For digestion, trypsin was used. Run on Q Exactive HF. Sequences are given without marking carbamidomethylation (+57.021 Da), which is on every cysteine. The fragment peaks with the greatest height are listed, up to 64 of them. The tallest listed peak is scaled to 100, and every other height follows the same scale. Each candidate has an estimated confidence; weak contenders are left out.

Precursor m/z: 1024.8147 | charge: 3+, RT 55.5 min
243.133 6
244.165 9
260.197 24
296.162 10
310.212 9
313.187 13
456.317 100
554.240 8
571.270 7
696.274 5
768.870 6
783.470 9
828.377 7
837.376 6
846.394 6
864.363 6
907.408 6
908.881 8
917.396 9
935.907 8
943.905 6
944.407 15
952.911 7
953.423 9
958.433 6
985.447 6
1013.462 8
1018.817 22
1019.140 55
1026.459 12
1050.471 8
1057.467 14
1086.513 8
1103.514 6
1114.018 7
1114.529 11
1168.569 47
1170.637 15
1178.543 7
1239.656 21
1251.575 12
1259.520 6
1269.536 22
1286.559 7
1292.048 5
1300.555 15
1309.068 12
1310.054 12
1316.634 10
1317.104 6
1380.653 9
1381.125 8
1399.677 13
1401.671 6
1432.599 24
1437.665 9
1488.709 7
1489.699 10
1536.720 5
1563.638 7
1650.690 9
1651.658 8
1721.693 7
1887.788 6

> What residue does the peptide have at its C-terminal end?
Lysine, K.

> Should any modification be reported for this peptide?
No, none.

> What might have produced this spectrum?
QALEEFQKEVSSCHCAPCQGNGVPVLK
P(correct): 0.99

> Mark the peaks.
y4 456.317, parent-NH3³⁺ 1019.140, y2 260.197, parent-H2O³⁺ 1018.817, y12 1239.656, b16-NH3²⁺ 944.407, b23-NH3²⁺ 1300.555, b3 313.187, y13 1399.677, y22²⁺ 1251.575, b23²⁺ 1309.068, y20²⁺+i 1114.529, b3-NH3 296.162, b15²⁺ 917.396, y24²⁺ 1380.653, internal PVL 310.212, y8 783.470, y17²⁺ 935.907, b5-NH3 554.240, b15-NH3²⁺ 908.881, b9-NH3 1086.513, y20²⁺ 1114.018, b7-H2O 828.377, b5 571.270, b16²⁺ 952.911, b7 846.394, y14²⁺ 768.870, b22²⁺ 1259.520, b16-NH3 1887.788, b16-H2O²⁺ 943.905, internal LE 243.133, b14²⁺ 837.376, y18²⁺ 985.447, b13 1536.720

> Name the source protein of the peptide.
Complement component C8 beta chain (C8B, P07358), residues 491 to 517.